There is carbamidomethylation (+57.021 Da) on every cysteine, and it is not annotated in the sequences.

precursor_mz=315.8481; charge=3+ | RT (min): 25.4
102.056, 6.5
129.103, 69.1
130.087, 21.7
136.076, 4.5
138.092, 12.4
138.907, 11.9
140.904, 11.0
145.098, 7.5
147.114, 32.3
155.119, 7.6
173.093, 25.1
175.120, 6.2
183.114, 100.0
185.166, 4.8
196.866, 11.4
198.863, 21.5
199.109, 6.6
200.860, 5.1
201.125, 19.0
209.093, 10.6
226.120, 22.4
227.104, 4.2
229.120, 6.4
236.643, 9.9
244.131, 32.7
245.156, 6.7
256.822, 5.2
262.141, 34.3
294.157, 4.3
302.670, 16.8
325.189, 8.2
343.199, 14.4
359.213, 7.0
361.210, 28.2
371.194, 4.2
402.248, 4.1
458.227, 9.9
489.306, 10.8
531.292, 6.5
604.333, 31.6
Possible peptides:
#1 EVIDKVDK, very strong
Modifications: none
Molecular formula: C41H72N10O15
Calculated monoisotopic mass: 944.5179 Da
Precursor mass error: +4.9 ppm
Explained intensity: 55%
Cleavages seen: 6 of 7
Species: Candida albicans
Observed mass: 944.522 Da
Order not shown by the fragments: E1-V2
Peak annotations: 129.103 y1-H2O+, 262.141 y2+, 244.131 y2-H2O+, 147.114 y1+, 604.333 y5+, 361.210 y3+, 130.087 y1-NH3+, 201.125 a2+, 302.670 y5++, 343.199 y3-H2O+, 489.306 y4+, 236.643 y4-NH3++, 458.227 int. DKVD, 359.213 y6++, 245.156 y4++, 102.056 a1+, 229.120 b2+, 294.157 y5-NH3++

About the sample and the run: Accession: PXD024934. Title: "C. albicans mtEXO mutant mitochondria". Sample: Candida albicans. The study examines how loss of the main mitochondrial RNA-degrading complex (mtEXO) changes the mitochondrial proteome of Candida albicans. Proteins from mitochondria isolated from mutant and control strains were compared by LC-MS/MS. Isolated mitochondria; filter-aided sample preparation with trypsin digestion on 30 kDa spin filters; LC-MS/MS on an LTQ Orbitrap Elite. Sample conditions: material: isolated mitochondria; extract: FASP trypsin digest. The proteins underwent trypsin digestion. The spectra come from LTQ Orbitrap Elite, and fragmentation was by HCD.